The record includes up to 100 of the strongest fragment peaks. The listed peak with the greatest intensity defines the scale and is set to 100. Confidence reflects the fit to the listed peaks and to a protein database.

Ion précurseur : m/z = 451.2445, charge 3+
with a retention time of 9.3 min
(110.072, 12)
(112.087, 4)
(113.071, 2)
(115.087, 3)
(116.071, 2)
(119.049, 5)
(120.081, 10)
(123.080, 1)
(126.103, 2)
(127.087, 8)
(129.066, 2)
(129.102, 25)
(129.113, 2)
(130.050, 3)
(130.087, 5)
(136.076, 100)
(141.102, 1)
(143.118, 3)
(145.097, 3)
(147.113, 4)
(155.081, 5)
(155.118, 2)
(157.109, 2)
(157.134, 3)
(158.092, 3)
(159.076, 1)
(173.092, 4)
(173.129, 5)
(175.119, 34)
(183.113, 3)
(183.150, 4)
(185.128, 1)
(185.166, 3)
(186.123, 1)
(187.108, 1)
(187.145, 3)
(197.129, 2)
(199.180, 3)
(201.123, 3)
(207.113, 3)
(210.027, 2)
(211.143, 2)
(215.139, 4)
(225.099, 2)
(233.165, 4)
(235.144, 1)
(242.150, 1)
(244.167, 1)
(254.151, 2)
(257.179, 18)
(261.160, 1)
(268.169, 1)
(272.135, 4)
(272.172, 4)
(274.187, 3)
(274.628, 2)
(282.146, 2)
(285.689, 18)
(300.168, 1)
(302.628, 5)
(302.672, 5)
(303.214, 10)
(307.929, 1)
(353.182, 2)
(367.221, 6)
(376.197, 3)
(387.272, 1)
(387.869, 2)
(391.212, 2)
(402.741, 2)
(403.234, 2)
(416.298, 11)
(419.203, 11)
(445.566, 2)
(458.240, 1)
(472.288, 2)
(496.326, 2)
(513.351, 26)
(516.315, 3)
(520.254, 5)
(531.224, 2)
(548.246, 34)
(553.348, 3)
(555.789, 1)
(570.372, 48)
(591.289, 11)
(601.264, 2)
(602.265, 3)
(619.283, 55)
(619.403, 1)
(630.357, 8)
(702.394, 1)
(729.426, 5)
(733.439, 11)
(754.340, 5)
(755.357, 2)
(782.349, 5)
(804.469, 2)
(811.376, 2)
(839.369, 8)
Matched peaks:
  175.12 y1 +R
  303.21 y2 +K
  416.30 y3 +I
  513.35 y4 +P
  257.18 y4^2
  570.37 y5 +G
  285.69 y5^2
  733.44 y6 +Y
  367.22 y6^2
  804.47 y7 +A
  402.74 y7^2
  272.14 b2 +RD
  419.20 b3 +F
  548.25 b4 +E
  274.63 b4^2
  619.28 b5 +A
  782.35 b6 +Y
  839.37 b7 +G
  157.11 y1-H2O
  158.09 y1-NH3
  496.33 y4-NH3
  553.35 y5-NH3
  531.22 b4-NH3
  129.11 a1
  391.21 a3
  520.25 a4
  591.29 a5
  811.38 a7
  445.57 parent-NH3^3
  127.09 internal GP-CO
  155.08 internal GP
  183.15 internal PI-CO
  211.14 internal PI
  112.09 immonium R-NH3
  120.08 immonium F
  136.08 immonium Y
Peptide: RDFEAYGPIKR
Est. probability: 0.99
Formula: C61H94N18O17; Calculated mass: 1350.7044 Da; Explained intensity: 70%; Cleavages seen: 9 of 10; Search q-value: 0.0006; Species: Brachypodium distachyon; Observed mass: 1350.712 Da; Order taken from the database: R1-D2

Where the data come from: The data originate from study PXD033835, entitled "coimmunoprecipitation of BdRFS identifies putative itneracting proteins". Material from Brachypodium distachyon was analysed. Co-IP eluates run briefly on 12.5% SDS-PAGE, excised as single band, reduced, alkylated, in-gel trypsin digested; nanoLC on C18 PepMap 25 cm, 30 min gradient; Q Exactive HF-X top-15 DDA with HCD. Recorded for this sample: material: leaf; health: healthy; extract: co-immunoprecipitation eluate, in-gel trypsin digest. Digestion was done with trypsin. Fragmentation technique: HCD.